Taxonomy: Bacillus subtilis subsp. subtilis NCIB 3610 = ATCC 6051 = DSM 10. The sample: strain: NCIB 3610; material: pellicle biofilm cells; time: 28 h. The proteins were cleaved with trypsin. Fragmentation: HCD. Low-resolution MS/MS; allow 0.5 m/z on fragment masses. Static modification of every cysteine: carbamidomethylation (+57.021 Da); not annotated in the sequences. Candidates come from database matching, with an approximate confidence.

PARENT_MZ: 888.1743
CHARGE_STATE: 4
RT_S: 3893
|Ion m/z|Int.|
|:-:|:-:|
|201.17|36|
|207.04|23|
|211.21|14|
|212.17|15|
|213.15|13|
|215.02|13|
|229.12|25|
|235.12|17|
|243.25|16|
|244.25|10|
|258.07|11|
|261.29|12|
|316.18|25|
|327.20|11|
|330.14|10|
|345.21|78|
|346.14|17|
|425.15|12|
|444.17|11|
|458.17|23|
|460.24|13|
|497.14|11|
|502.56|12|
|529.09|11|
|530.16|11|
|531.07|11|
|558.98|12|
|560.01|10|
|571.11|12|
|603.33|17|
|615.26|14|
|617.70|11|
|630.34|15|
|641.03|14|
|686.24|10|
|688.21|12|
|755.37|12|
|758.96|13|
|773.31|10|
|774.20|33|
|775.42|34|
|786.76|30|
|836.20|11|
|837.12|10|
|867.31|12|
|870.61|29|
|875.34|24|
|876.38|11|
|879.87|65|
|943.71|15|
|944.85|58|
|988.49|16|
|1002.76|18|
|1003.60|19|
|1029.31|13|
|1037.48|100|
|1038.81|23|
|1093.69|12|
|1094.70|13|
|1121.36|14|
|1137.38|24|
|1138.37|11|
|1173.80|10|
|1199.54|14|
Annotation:
201.17	a2
229.12	b2
316.18	b3
327.20	y3-H2O
345.21	y3
458.17	y4
603.33	y10²⁺ or b11²⁺
688.21	b6
879.87	y15²⁺
944.85	y16²⁺
1037.48	y17²⁺ or b19-H2O²⁺
Top candidate: DLSDQEADEMAASIWESVNRPNLYEN(deam)ILPTK - favoured, 70% or DLSDQEADEMAASIWESVNRPN(deam)LYENILPTK - outside chance, 15% or DLSDQEADEMAASIWESVN(deam)RPNLYENILPTK - outside chance, 10%
The peaks do not settle the modification site.
Organism: Bacillus subtilis